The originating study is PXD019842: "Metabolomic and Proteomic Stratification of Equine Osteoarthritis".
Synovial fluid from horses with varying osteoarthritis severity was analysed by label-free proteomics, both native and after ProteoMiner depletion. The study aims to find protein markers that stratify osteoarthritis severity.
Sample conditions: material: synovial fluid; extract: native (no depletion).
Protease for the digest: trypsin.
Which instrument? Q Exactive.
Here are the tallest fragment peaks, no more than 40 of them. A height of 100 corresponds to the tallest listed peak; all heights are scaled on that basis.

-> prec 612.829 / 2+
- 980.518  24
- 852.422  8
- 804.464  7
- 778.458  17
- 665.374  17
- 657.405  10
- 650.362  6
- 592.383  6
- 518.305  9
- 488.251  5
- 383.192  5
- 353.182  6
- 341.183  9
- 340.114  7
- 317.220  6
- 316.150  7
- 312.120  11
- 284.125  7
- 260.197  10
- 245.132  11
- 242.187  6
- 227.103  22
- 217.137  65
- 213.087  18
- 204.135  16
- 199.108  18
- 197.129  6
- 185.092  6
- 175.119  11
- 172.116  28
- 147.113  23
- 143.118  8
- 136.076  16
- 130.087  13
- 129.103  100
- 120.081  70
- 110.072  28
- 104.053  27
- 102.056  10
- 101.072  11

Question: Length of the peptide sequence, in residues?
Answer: The peptide has 10 residues.

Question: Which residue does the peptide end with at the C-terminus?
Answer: Lysine (K)

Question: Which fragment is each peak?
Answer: 147.113 = y1, 518.305 = y4, 665.374 = y5, 778.458 = y6, 980.518 = y8, 245.132 = b2, 129.103 = y1-H2O, 130.087 = y1-NH3, 217.137 = a2, 316.150 = LSD internal, 104.053 = M immonium, 120.081 = F immonium

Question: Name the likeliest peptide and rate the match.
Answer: MLSDLFTNRK
Confidence in the match: 99%

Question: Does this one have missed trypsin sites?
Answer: Yes: after R9 (1 in all).